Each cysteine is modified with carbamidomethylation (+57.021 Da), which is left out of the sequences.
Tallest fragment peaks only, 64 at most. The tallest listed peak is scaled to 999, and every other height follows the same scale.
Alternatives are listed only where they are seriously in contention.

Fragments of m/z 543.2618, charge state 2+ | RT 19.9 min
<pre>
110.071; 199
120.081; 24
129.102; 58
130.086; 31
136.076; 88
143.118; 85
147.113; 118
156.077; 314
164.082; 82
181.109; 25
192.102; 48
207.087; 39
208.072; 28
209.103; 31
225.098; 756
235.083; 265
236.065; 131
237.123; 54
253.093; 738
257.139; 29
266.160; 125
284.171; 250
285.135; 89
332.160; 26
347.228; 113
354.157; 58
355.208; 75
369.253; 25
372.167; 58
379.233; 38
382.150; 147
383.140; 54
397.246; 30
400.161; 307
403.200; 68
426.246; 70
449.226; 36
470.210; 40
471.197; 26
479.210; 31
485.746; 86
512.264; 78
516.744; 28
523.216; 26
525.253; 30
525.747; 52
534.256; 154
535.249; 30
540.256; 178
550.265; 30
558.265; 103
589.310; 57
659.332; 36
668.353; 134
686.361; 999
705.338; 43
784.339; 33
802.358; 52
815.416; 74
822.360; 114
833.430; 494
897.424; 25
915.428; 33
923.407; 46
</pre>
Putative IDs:
#1 DHFPYAAHK (firm)
Formula: C51H68N14O13 | Monoisotopic mass: 1084.5090 Da | Precursor error: +0.0 ppm | Share of listed intensity explained: 73% | Bonds covered: 8 of 8 | Stretches of unproven order: none
Peak labels:
686.361 y6
225.098 a2
253.093 b2
833.430 y7
400.161 b3
235.083 b2-H2O
284.171 y2
110.071 immonium H
540.256 int PYAAH
534.256 parent-H2O(2+)
382.150 b3-H2O
266.160 y2-H2O
147.113 y1
285.135 int HF
136.076 immonium Y
485.746 y8(2+)
355.208 y3
426.246 y4
403.200 int PYAA
372.167 a3
129.102 y1-H2O
589.310 y5
802.358 b7
470.210 b8(2+)
784.339 b7-H2O
130.086 y1-NH3
209.103 int AH
257.139 int HF-CO
332.160 int PYA
181.109 int AH-CO
120.081 immonium F

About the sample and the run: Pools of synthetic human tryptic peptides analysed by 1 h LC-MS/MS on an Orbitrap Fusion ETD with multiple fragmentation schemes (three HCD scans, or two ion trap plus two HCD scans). The sample: run type: standard. The spectra were recorded with HCD fragmentation. Material: synthetic peptides.